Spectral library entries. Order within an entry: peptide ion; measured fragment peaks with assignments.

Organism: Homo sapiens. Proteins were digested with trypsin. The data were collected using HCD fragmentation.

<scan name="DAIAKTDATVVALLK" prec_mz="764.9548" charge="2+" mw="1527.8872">
<mz>1030.619 300.156 129.103 543.298 260.198 200.140 1229.757 1158.709 929.576 615.379 986.524 755.943 444.321 579.859 371.193 147.113 578.817 187.072 600.339 1269.731 707.446 543.384 130.087 786.421 814.548 484.758 1361.727 1085.588 1157.646 872.623 672.424 373.284 120.081 716.393 159.078 452.221 272.161 397.553 290.326 136.076 301.246 236.809 157.865 198.481 141.999 188.015 244.606 123.519 175.644 129.096 150.964 110.072 127.893</mz>
<intensity>1.00 0.73 0.52 0.48 0.48 0.47 0.38 0.36 0.33 0.32 0.32 0.30 0.27 0.27 0.23 0.23 0.23 0.22 0.12 0.11 0.10 0.10 0.10 0.09 0.09 0.09 0.09 0.08 0.08 0.08 0.07 0.07 0.07 0.06 0.06 0.06 0.06 0.06 0.05 0.05 0.05 0.04 0.04 0.04 0.04 0.04 0.04 0.04 0.04 0.04 0.04 0.03 0.03</intensity>
<ann>"y10" "b3" "y1-H2O" "b11++" "y2" "int. AK" "y12" "y11" "y9" "y12++" "b10" "prec-H2O++" "y4" "y11++" "b4" "y1" "b12++" "b2" "b6" "" "y14++" "y5" "y1-NH3" "" "y8" "b10-H2O++" "" "b11" "" "" "" "y3" "" "" "a2" "" "a3" "" "" "" "" "" "" "" "" "" "" "" "" "" "" "" ""</ann>
</scan>
ID confidence: secure

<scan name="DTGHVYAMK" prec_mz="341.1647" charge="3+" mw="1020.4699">
<mz>88.040 136.076 72.081 147.113 129.102 84.081 144.065 104.053 130.086 195.088 110.072 86.097 189.087 278.153 349.190 322.887 403.200 512.254 611.321 374.693 84.045 261.130 175.119 74.061 323.872 178.061 120.081 126.055 167.093 403.707 547.293 127.087 418.248 433.182 296.135 528.259 294.155 453.728 526.307 304.876 334.175 106.049 306.119 175.089 102.055 171.076 305.862 101.071 376.124 405.188 233.094 417.243 129.066 278.124 195.112 458.246 323.073 334.114 209.139 263.138 213.123 385.687 463.245 235.106 188.073 267.114 237.134 529.269 629.303 130.065 156.077 322.921 217.082 262.921 421.207 211.094 270.630 280.930 91.054 170.061 72.086 596.241 458.720 546.284 301.112 296.922 347.145 235.143 368.709 319.824 146.061 475.193 261.088 625.377 368.215 516.310 306.155 437.205 558.269 150.066</mz>
<intensity>1.00 0.91 0.86 0.85 0.80 0.74 0.69 0.66 0.54 0.53 0.46 0.43 0.41 0.38 0.35 0.34 0.27 0.26 0.26 0.24 0.20 0.20 0.18 0.17 0.17 0.17 0.15 0.15 0.15 0.15 0.14 0.14 0.13 0.12 0.12 0.12 0.11 0.11 0.11 0.10 0.10 0.10 0.10 0.09 0.09 0.09 0.08 0.08 0.08 0.08 0.08 0.07 0.07 0.07 0.07 0.06 0.06 0.04 0.04 0.04 0.04 0.04 0.04 0.04 0.04 0.04 0.04 0.04 0.04 0.04 0.04 0.04 0.04 0.04 0.04 0.03 0.03 0.03 0.03 0.03 0.03 0.03 0.03 0.03 0.03 0.03 0.03 0.03 0.03 0.03 0.03 0.03 0.03 0.03 0.03 0.03 0.03 0.03 0.03 0.03</intensity>
<ann>"a1" "immonium Y" "immonium V" "y1" "y1-H2O" "immonium K-NH3" "" "immonium M" "y1-NH3" "int. GH" "immonium H" "" "a2" "y2" "y3" "" "y7++" "y4" "y5" "y6++" "" "" "" "y1++" "" "" "" "" "int. GH-CO" "" "" "" "" "" "int. TGH" "" "int. GHV" "y8++" "" "" "int. VYA" "" "" "" "" "" "" "" "" "" "" "" "" "int. TGH-H2O" "" "" "" "" "int. HV-CO" "int. VY" "" "" "" "int. YA" "" "" "int. HV" "" "" "" "" "" "b2" "" "" "" "" "" "" "" "" "" "" "" "" "" "" "int. VY-CO" "" "" "" "" "" "" "" "" "" "" "" ""</ann>
</scan>
ID confidence: secure

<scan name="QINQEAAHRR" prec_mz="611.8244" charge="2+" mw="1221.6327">
<mz>603.313 602.818 175.119 594.800 594.304 214.155 452.230 129.102 197.128 110.071 964.479 196.145 593.327 1048.517 112.087 147.113 129.066 1066.546 130.086 981.499 573.289 242.150 157.109 722.367 101.071 339.166 582.303 547.794 491.255 282.119 225.123 395.204 451.253 434.230 243.109 356.193 850.426 585.794 482.737 224.140 825.401 305.680 1031.498 572.809 524.769 484.252 501.146 466.241 338.182 586.789 468.283 739.395 554.223 465.265 102.055 175.135 596.264 565.289 591.325 579.234 113.071 904.457 808.395 153.017 522.289 539.320 467.226 586.286 436.242 314.193 559.265 187.071 372.152 240.099 709.327 577.776 903.470 585.292 580.785 983.524 402.161 331.221 130.097 169.133 563.786 867.447 132.077 576.288 807.386 504.198 922.457 476.561 553.277 355.212 921.476 545.279 577.279 474.740 151.885 1088.536</mz>
<intensity>1.00 0.55 0.45 0.34 0.27 0.21 0.12 0.12 0.12 0.12 0.11 0.09 0.09 0.09 0.09 0.08 0.07 0.07 0.07 0.07 0.06 0.06 0.06 0.06 0.06 0.06 0.05 0.05 0.05 0.05 0.05 0.04 0.04 0.04 0.04 0.04 0.04 0.04 0.04 0.04 0.04 0.04 0.04 0.04 0.04 0.03 0.02 0.02 0.02 0.02 0.02 0.02 0.02 0.02 0.02 0.02 0.02 0.02 0.02 0.02 0.02 0.02 0.02 0.02 0.02 0.02 0.02 0.02 0.02 0.02 0.02 0.02 0.02 0.02 0.02 0.02 0.01 0.01 0.01 0.01 0.01 0.01 0.01 0.01 0.01 0.01 0.01 0.01 0.01 0.01 0.01 0.01 0.01 0.01 0.01 0.01 0.01 0.01 0.01 0.01</intensity>
<ann>"prec-NH3++" "prec-H2O++" "y1" "" "" "a2" "" "" "" "immonium H" "y8-NH3" "" "y5-NH3" "b9" "immonium R-NH3" "" "" "" "" "y8" "" "b2" "y1-H2O" "y6-NH3" "a1" "b3-NH3" "" "y9++" "y8++" "" "b2-NH3" "" "y3-NH3" "y7++" "int. NQ" "b3" "y7-NH3" "" "y8-NH3++" "b2-H2O" "" "y5++" "b9-NH3" "" "b9++" "b4" "" "b4-H2O" "b3-H2O" "" "y3" "y6" "" "" "immonium E" "" "b5-NH3" "" "" "" "" "" "" "" "y4-NH3" "y4" "b4-NH3" "" "int. AAHR" "y2-NH3" "" "" "int. NQE" "" "" "" "" "" "" "" "" "y2" "" "" "" "y7" "" "" "" "" "" "" "" "" "" "" "" "" "" ""</ann>
</scan>
ID confidence: secure

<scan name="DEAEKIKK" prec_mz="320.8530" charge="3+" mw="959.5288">
<mz>358.740 217.084 129.104 238.122 289.167 181.062 516.392 147.114 276.507 414.257 173.094 245.079 314.216 275.210 349.735 388.296 308.846 130.088 199.073 442.267 201.089 155.083 240.136 242.188 156.140 588.379 423.262 257.200 110.073 230.014 323.221 645.433 370.285 303.174 553.303 314.848 279.834 258.700 297.067 428.253 354.213 405.250 285.838 157.062 305.211 185.057 283.163 200.057 498.380 430.244 570.366 183.078 329.185 302.842 250.187 172.062 201.112 194.651 442.754 305.706 297.168 173.130 258.147 699.412 302.140 149.025 252.100 627.424 241.180 353.221 545.275 340.729 305.518 681.400 258.183 175.121 130.051 191.024 401.219 136.041 139.051 154.051 398.735 535.292 235.121 153.067 270.503 182.047 303.504 368.724 450.203 316.116 275.013 240.174 304.163 419.249 133.062 499.324 205.041 294.513</mz>
<intensity>1.00 0.78 0.78 0.46 0.46 0.36 0.29 0.28 0.27 0.27 0.26 0.26 0.25 0.19 0.18 0.17 0.16 0.16 0.16 0.16 0.15 0.12 0.11 0.10 0.10 0.09 0.09 0.09 0.08 0.08 0.08 0.08 0.08 0.07 0.06 0.06 0.06 0.06 0.06 0.06 0.05 0.05 0.05 0.05 0.05 0.05 0.05 0.05 0.04 0.04 0.04 0.04 0.04 0.04 0.04 0.03 0.03 0.03 0.03 0.03 0.03 0.03 0.03 0.03 0.03 0.03 0.03 0.03 0.03 0.03 0.03 0.03 0.03 0.03 0.03 0.03 0.03 0.03 0.03 0.03 0.03 0.03 0.03 0.02 0.02 0.02 0.02 0.02 0.02 0.01 0.01 0.01 0.01 0.01 0.01 0.01 0.01 0.01 0.01 0.01</intensity>
<ann>"y6++" "a2" "y1-H2O" "" "" "" "y4" "y1" "" "y7-H2O++" "int. EA-CO" "b2" "y5-H2O++" "y2" "y6-H2O++" "y3" "" "y1-NH3" "" "int. AEKI" "int. EA" "" "int. EK-H2O" "int. KI" "" "" "y7++" "y2-H2O" "" "" "y5++" "y5" "y3-H2O" "" "" "prec-H2O+++" "" "y4++" "" "" "" "" "" "" "" "" "" "" "y4-H2O" "" "" "int. EA-H2O" "int. AEK" "" "y4-NH3++" "" "" "y3++" "" "" "" "" "int. EK" "" "" "" "" "y5-H2O" "" "" "" "" "" "" "y2-NH3" "" "" "" "" "" "" "" "" "" "" "" "" "" "" "" "" "b3" "" "" "" "" "" "" "" ""</ann>
</scan>
ID confidence: secure

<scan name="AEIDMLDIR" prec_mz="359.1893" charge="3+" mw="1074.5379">
<mz>288.205 403.233 201.089 175.120 173.093 239.105 201.125 429.200 229.120 271.178 155.083 156.114 318.113 447.157 211.109 247.076 158.094 314.175 516.317 340.153 219.082 484.245 352.188 467.219 341.020 227.104 225.125 253.168 171.078 183.114 197.130 332.130 203.087 246.147 411.191 270.194 386.207 116.071 175.092 157.109 115.087 454.232 316.117 228.172 395.194</mz>
<intensity>1.00 0.28 0.28 0.25 0.14 0.09 0.08 0.07 0.05 0.05 0.05 0.05 0.04 0.04 0.04 0.04 0.04 0.04 0.03 0.03 0.03 0.03 0.03 0.03 0.03 0.02 0.02 0.02 0.02 0.02 0.02 0.02 0.02 0.01 0.01 0.01 0.01 0.01 0.01 0.01 0.01 0.01 0.01 0.01 0.01</intensity>
<ann>"y2" "y3" "b2" "y1" "a2" "" "int. ID-CO" "b4" "int. ID" "y2-NH3" "" "" "" "" "" "int. DM" "y1-NH3" "b3" "y4" "" "int. DM-CO" "" "" "" "" "" "" "" "" "" "" "" "" "" "b4-H2O" "y2-H2O" "y3-NH3" "" "" "y1-H2O" "" "" "" "" ""</ann>
</scan>
ID confidence: secure

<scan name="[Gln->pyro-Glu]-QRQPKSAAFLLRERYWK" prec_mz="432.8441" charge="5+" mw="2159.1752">
<mz>396.201 268.141 129.103 691.393 120.081 627.345 510.280 131.082 509.030 655.874 621.349 706.383 508.780 517.286 368.205 573.828 159.076 683.380 226.156 591.827 224.619 159.092 336.684 493.254 662.865 682.884 647.364 582.842 582.340 727.415 485.271 130.066 726.912 497.529 130.087 354.694 285.168 240.147 417.242 209.093 390.213 462.258 379.174 497.278 411.734 345.689 416.991 525.798 191.119 208.109 583.333 504.528 770.929 115.087 504.281 462.510 429.442 461.749 573.334 251.115 604.339 461.263 425.731 770.426 646.868 233.166 762.413 230.114 718.399 613.341 302.666 761.914 534.306 516.793 136.076 330.683 905.467 476.760 147.113 522.804 226.121 536.799 460.742 311.178 429.642 705.889 514.287 697.383 490.265 219.114 181.098 376.215 184.606 402.729 763.398 524.264 346.698 381.210 495.292 448.233</mz>
<intensity>1.00 0.71 0.58 0.51 0.50 0.39 0.39 0.35 0.35 0.30 0.29 0.27 0.26 0.26 0.25 0.21 0.21 0.21 0.18 0.18 0.18 0.17 0.16 0.16 0.16 0.16 0.15 0.15 0.15 0.14 0.13 0.13 0.12 0.12 0.12 0.12 0.11 0.11 0.11 0.10 0.10 0.10 0.10 0.09 0.09 0.09 0.09 0.09 0.09 0.09 0.09 0.08 0.08 0.08 0.07 0.07 0.07 0.07 0.07 0.07 0.07 0.07 0.07 0.07 0.06 0.06 0.06 0.06 0.06 0.06 0.06 0.06 0.06 0.06 0.06 0.06 0.06 0.06 0.06 0.05 0.05 0.05 0.05 0.05 0.05 0.05 0.05 0.05 0.05 0.05 0.05 0.05 0.05 0.05 0.05 0.04 0.04 0.04 0.04 0.04</intensity>
<ann>"b3" "b2" "y1-H2O" "y10++" "immonium F" "" "" "int. SA-CO" "" "y9++" "b5" "" "" "y7-NH3++" "a3" "y8-NH3++" "int. SA" "y10-NH3++ M+1" "int. PK" "" "" "immonium W" "" "b4" "" "y10-NH3++" "y9-NH3++" "y8++ M+1" "y8++" "y11++ M+1" "" "" "y11++" "" "y1-NH3" "b6++" "int. RQ" "a2" "" "" "b7++" "" "b3-NH3" "" "" "b6-H2O++" "" "y7++" "int. AF-CO" "" "" "" "y12++ M+1" "" "" "" "prec-NH3^5" "" "y8-H2O++" "b2-NH3" "" "y10+++" "b8++" "y12++" "y9-H2O++" "" "y12-NH3++ M+1" "int. SAA" "y11-NH3++" "" "b5-NH3++" "y12-NH3++" "" "y7-H2O++" "immonium Y" "" "" "" "y1" "" "int. QP" "" "y6-NH3++" "b5++" "prec-NH3^5 M+1" "" "" "" "b9-H2O++" "int. AF" "" "" "" "" "y5-H2O" "" "" "b7-H2O++" "" ""</ann>
</scan>
ID confidence: secure